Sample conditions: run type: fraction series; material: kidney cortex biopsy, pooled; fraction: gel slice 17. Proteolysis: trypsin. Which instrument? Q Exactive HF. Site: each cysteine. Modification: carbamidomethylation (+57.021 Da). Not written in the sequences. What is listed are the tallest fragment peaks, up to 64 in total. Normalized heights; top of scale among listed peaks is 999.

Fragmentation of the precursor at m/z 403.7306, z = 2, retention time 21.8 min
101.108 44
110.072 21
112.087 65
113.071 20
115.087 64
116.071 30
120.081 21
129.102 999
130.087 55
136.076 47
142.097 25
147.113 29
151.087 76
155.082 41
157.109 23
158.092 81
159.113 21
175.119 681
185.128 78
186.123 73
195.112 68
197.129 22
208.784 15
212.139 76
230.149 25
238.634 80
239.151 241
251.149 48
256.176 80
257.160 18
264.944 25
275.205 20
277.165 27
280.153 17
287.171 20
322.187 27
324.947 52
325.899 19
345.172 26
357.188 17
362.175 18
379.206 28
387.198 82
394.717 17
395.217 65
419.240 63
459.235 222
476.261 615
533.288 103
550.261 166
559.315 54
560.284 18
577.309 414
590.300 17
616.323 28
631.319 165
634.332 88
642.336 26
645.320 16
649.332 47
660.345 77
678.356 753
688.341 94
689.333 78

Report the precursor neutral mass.
Computed: 805.447 Da. Method: (m/z − 1.00728) × 2.

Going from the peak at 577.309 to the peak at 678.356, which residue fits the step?
Measured gap 101.047 versus residue mass 101.048: a match to threonine (T).

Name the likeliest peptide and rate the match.
1. KTTPGFR (99%)

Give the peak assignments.
- 175.12: y1 +R
- 322.19: y2 +F
- 379.21: y3 +G
- 476.26: y4 +P
- 238.63: y4^2
- 577.31: y5 +T
- 678.36: y6 +T
- 230.15: b2 +KT
- 157.11: y1-H2O
- 158.09: y1-NH3
- 459.24: y4-NH3
- 560.28: y5-NH3
- 280.15: y5-H2O^2
- 660.35: y6-H2O
- 212.14: b2-H2O
- 101.11: a1
- 395.22: prec-NH3^2
- 155.08: int. PG
- 112.09: imm R-NH3
- 120.08: imm F

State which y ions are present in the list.
y1, y2, y3, y4, y5 and y6.

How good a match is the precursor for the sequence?
m/z calculated: 403.7296. Resulting error: +2.5 ppm.

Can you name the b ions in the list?
b2.